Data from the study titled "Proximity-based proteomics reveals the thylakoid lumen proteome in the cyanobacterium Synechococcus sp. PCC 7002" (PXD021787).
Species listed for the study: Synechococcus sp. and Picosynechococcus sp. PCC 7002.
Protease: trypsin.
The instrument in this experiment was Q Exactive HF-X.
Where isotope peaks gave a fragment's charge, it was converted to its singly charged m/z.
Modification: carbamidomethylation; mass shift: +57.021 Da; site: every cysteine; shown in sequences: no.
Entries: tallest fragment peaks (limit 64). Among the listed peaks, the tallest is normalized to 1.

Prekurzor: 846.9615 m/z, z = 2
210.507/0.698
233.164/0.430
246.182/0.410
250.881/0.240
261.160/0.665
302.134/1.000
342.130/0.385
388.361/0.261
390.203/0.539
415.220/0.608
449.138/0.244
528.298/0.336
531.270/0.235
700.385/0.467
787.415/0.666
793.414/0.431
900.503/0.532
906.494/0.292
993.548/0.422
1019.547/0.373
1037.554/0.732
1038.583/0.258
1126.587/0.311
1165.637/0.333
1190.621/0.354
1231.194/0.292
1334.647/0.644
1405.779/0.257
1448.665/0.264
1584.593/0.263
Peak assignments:
b3: 302.134
y9: 1037.554
y7: 787.415
b12: 1334.647
b4: 415.220
y8: 900.503
y6: 700.385
b7: 793.414
b9: 993.548
y2: 246.182
internal PED: 342.130
y9-H2O: 1019.547
b5: 528.298
y10: 1165.637
b8: 906.494
Match: TAELLQHLSPEDLVK 0.99
Molecular formula: C75H125N19O25
Intensity explained: 59%
Bonds covered: 9 of 14
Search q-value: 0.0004
From protein: ATP-dependent Clp protease ATP-binding subunit ClpX (clpX, B1XN45)
Observed mass: 1691.908 Da